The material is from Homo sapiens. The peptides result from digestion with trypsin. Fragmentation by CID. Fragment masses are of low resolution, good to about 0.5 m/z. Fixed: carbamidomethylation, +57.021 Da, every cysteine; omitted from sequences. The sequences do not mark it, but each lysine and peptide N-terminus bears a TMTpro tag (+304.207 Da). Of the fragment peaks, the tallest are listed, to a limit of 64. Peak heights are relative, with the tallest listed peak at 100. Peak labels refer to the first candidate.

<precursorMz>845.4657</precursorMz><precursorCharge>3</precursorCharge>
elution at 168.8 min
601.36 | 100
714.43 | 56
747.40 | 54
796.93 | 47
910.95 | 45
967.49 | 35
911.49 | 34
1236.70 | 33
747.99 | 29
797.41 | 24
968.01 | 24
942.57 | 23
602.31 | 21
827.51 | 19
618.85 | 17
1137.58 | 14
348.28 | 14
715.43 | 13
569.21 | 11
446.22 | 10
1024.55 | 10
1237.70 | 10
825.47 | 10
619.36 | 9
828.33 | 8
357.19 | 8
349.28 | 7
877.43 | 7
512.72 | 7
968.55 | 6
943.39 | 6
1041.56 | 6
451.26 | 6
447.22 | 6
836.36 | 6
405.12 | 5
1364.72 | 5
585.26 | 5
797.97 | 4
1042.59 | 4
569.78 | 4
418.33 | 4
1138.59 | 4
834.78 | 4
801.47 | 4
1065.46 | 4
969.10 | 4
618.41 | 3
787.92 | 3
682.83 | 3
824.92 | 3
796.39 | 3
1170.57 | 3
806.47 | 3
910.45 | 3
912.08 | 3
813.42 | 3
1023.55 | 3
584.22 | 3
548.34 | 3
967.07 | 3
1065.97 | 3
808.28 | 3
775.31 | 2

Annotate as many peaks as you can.
y3 +TER	405.12
y5 +PV	601.36
y6 +L	714.43
y8 +VE	942.57
y9 +V	1041.56
y10 +E	1170.57
b1 +I	418.33
b4 +MQE	806.47
b5 +A	877.43
b6 +F	1024.55
b7 +L	1137.58
b8 +V	1236.70
b8^2+	618.85
b9 +Q	1364.72
b10^2+ +E	747.40
b11^2+ +V	796.93
b13^2+ +VE	910.95
b14^2+ +L	967.49
y7-H2O	825.47
y9-H2O	1023.55
b11-H2O^2+	787.92
y5 isotope	602.31
y6 isotope	715.43
y8 isotope	943.39
y9 isotope	1042.59
b7 isotope	1138.59
b8 isotope	1237.70

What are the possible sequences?
IMQEAFLVQEVVELPVTER (secure)

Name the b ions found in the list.
b1, b4, b5, b6, b7, b8, b9, b10, b11, b13 and b14.

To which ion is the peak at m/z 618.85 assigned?
m/z 618.85: b8^2+, the first 8 residues (IMQEAFLV), charge 2+.

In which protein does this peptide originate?
TBC1 domain family member 10A (TBC1D10A, Q9BXI6), residues 341 to 359.

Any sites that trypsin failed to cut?
It has none.